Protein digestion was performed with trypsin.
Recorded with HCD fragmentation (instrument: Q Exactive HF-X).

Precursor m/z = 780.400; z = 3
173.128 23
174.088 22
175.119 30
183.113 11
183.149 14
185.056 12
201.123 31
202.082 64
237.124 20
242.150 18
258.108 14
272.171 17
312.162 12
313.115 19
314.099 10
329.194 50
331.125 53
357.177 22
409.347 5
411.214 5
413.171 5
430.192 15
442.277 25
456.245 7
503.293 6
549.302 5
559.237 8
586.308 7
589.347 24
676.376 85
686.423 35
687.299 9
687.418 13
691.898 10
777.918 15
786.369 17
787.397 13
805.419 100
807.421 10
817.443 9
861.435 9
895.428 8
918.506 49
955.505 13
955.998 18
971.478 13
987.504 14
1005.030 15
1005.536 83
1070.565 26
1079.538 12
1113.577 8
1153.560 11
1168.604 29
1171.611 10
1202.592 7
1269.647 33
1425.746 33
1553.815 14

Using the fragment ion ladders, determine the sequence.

For the precursor at m/z 780.400 in charge state 3+, the neutral mass is 2338.178 Da.

y ions in order from the C-terminus, measured from water plus a proton (19.018):
y1 175.119: +156.101 = R
y2 272.171: +97.052 = P
y3 329.194: +57.023 = G
y4 442.277: +113.083 = L/I
y5 589.347: +147.070 = F
y6 676.376: +87.029 = S
y7 805.419: +129.043 = E
y8 918.506: +113.087 = L/I
y9 1005.536: +87.030 = S
y10 1168.604: +163.068 = Y
y11 1269.647: +101.043 = T
y 1425.746: +156.099 = a gap that may be R, or G + V (this step gives no order)
Going from the last y ion to the whole peptide (MH+): 913.44 = an open gap

b series read N-terminus first; origin at a proton (1.007):
b2 202.082: +201.075 = a gap that may be N + S (this step gives no order)
b3 331.125: +129.043 = E
b4 430.192: +99.067 = V
b5 559.237: +129.045 = E
b6 687.299: +128.062 = Q
b7 786.369: +99.070 = V
b9 971.478: +185.109 = a gap that may be G + K (this step gives no order)
b11 1171.611: +200.133 = a gap that may be L/I + S, or T + V (this step gives no order)

The complement of y 1425.746 lies 128.08 from b 786.369: K
The complement of y 1425.746 lies 57.03 from b 971.478: G
The complement of y 1269.647 lies 99.07 from b 971.478: V

These steps get as far as <201.075>EVEQVKGVTYSLESFLGPR, leaving the gaps open. L stands for leucine or isoleucine, which have the same mass.

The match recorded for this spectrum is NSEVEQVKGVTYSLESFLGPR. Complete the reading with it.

NS weighs 201.075, for the gap of 201.075.
Total: 2338.180 Da calculated, 2338.178 Da from the precursor.

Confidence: very strong
Fragment ions:
173.128,int(VT-CO)
174.088,a2
175.119,y1
183.113,int(VT-H2O)
185.056,b2-NH3
201.123,int(VT)
202.082,b2
258.108,int(EQ)
272.171,y2
312.162,y3-NH3
313.115,b3-H2O
314.099,b3-NH3
329.194,y3
331.125,b3
357.177,int(VEQ)
413.171,b4-NH3
430.192,b4
442.277,y4
456.245,int(VEQV)
559.237,b5
586.308,b11^2
589.347,y5
676.376,y6
687.299,b6
786.369,b7
805.419,y7
918.506,y8
955.505,y17^2
955.998,y17^2 13C
971.478,b9
1005.030,y18^2
1005.536,y9
1168.604,y10
1171.611,b11
1269.647,y11
1425.746,y13
1553.815,y14